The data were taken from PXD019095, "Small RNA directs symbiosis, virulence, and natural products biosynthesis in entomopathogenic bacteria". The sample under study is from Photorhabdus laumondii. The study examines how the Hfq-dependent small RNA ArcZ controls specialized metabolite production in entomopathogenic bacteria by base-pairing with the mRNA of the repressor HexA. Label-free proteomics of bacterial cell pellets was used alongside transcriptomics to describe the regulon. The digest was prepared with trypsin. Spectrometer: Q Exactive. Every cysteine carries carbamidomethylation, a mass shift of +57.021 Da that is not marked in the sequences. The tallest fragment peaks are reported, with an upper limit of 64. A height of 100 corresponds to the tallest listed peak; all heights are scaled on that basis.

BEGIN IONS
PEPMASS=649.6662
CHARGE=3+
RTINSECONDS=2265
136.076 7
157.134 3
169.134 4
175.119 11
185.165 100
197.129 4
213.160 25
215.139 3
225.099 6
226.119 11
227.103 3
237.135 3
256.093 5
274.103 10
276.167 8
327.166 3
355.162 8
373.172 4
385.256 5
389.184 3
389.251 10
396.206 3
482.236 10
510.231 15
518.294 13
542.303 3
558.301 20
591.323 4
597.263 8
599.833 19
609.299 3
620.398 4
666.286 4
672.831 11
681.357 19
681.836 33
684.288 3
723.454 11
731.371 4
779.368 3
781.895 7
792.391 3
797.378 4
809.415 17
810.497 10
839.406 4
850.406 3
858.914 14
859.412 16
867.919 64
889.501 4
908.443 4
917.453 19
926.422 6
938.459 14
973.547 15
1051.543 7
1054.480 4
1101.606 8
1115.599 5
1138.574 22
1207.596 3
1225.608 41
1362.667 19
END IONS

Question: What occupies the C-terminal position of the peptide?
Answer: Arginine, R.

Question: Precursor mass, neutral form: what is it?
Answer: 1945.977 Da, found by subtracting 1.00728 from the m/z and multiplying the difference by 3.

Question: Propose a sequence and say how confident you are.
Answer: LVGDTVHSSLEQYEITR (prob. 99%)

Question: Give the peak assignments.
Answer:
a2	185.165
y15 2+	867.919
y10	1225.608
y11 2+	681.836
b2	213.160
b11	1138.574
y16 2+	917.453
y11	1362.667
y5	681.357
b8	809.415
y15-NH3 2+	859.412
y7	938.459
y15-H2O 2+	858.914
y4	518.294
y1	175.119
y11-H2O 2+	672.831
y3	389.251
int. GDT	274.103
y2	276.167
y8	1051.543
immonium Y	136.076
y13 2+	781.895
int. HS	225.099
int. GDT-H2O	256.093
y12 2+	731.371
y16-H2O 2+	908.443
int. IT-H2O	197.129
int. VGDT	373.172
y14 2+	839.406
int. IT	215.139
y6-NH3	792.391
int. VH	237.135
b8-H2O 2+	396.206
y10-H2O	1207.596